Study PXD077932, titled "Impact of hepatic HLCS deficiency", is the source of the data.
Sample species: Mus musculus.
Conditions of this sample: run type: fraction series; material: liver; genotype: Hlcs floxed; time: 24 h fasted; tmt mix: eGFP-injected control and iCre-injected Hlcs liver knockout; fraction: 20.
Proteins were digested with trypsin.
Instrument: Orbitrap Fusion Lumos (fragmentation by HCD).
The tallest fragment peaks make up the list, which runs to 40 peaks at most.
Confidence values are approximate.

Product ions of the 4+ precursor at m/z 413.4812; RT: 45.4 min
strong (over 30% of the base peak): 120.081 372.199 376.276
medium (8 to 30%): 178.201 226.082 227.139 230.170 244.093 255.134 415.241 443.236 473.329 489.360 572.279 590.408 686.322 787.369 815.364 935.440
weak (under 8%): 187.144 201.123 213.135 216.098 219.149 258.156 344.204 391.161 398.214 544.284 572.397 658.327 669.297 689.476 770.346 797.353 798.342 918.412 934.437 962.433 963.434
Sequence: RTNAENEFVTIK[+229.1629]
Probability: 99%
Alternatives: none
PTMs: a TMT 6/10/11-plex tag on K12; Elemental formula: C69[13C]4H120N19[15N]O23; Theoretical neutral mass: 1649.8940 Da; Intensity explained: 84%; Bond coverage: 10 of 11; Observed mass: 1649.896 Da
What each peak is:
- y1+ +K[+229.1629], 376.28
- y2+ +I, 489.36
- y3+ +T, 590.41
- y4+ +V, 689.48
- b2+ +RT, 258.16
- b3+ +N, 372.20
- b4+ +A, 443.24
- b5+ +E, 572.28
- b6+ +N, 686.32
- b7+ +E, 815.36
- b8+ +F, 962.43
- y3-H2O+, 572.40
- b6-NH3+, 669.30
- b7-H2O+, 797.35
- b7-NH3+, 798.34
- a3+, 344.20
- a4+, 415.24
- a5+, 544.28
- a6+, 658.33
- a7+, 787.37
- a8+, 934.44
- int. VT, 201.12
- int. TN, 216.10
- int. EN-H2O, 226.08
- int. EN, 244.09
- int. NEF, 391.16
- imm(F), 120.08
- whole tag, 230.17